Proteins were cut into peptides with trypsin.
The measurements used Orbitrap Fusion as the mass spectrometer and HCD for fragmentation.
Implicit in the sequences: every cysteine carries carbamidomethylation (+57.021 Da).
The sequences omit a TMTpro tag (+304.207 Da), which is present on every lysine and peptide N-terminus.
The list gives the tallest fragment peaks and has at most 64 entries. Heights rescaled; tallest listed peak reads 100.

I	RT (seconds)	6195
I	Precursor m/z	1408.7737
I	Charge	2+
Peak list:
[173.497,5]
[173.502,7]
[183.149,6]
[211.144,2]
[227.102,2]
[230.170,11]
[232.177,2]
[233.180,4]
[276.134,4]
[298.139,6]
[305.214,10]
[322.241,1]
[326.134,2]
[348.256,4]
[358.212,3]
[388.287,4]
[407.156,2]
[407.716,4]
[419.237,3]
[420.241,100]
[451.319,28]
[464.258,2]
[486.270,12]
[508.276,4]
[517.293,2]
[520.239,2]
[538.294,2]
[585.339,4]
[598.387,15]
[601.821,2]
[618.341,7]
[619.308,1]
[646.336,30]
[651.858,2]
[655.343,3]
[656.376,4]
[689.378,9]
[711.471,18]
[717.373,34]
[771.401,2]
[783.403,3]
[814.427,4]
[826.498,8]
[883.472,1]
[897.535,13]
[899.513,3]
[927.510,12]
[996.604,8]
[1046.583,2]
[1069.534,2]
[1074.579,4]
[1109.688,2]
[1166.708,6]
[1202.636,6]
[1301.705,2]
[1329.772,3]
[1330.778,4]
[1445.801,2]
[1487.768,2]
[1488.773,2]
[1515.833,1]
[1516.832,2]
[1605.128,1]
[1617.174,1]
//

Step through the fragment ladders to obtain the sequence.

The precursor ion (m/z 1408.7737, charge 2+) has a neutral mass of 2815.533 Da.

The y ladder begins at 19.018 (water plus a proton) and is read from the C-terminus:
y1 451.319: +432.301 = K(+304.21)
y2 598.387: +147.068 = F
y3 711.471: +113.084 = L/I
y4 826.498: +115.027 = D
y5 897.535: +71.037 = A
y6 996.604: +99.069 = V
y7 1109.688: +113.084 = L/I
y8 1166.708: +57.020 = G
y9 1329.772: +163.064 = Y
y? 1515.833: +186.061 = a gap, perhaps W, or A + D, or E + G
Going from the last y ion to the whole peptide (MH+): 1300.71 = a gap (residues unknown)

b ladder (N-terminus first), start = proton (1.007):
b1 420.241: +419.234 = D with the terminal +304.21
b2 517.293: +97.052 = P
b3 646.336: +129.043 = E
b4 717.373: +71.037 = A
b5 814.427: +97.054 = P
b6 927.510: +113.083 = L/I
b7 1074.579: +147.069 = F
b8 1202.636: +128.057 = Q
b9 1301.705: +99.069 = V
b? 1487.768: +186.063 = a gap, perhaps W, or A + D, or E + G

These singly charged ions give only part of the sequence: DPEAPLFQV(186.063 Da)YGLVADLFK. Each L may be isoleucine.

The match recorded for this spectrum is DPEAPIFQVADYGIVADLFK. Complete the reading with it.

Gap 186.063 -> AD (186.064)
The peptide's calculated mass is 2815.529 Da.

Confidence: very high, 99%
Peak labels:
int(PI-CO): 183.149
int(PI): 211.144
int(PE): 227.102
int(FQ): 276.134
int(PEA): 298.139
tag ion: 305.214
int(PIF): 358.212
int(ADYG): 407.156
b1: 420.241
y1: 451.319
int(PIFQ): 486.270
int(PEAPI): 508.276
b2: 517.293
int(PIFQV): 585.339
y2: 598.387
a3: 618.341
b3: 646.336
int(PEAPIF): 655.343
int(PIFQVA): 656.376
a4: 689.378
y3: 711.471
b4: 717.373
b5: 814.427
y4: 826.498
y5: 897.535
a6: 899.513
b6: 927.510
y6: 996.604
a7: 1046.583
b7: 1074.579
y7: 1109.688
y8: 1166.708
b8: 1202.636
b9: 1301.705
y9: 1329.772
y9 M+1: 1330.778
b11: 1487.768
b11 M+1: 1488.773
y11: 1515.833
y11 M+1: 1516.832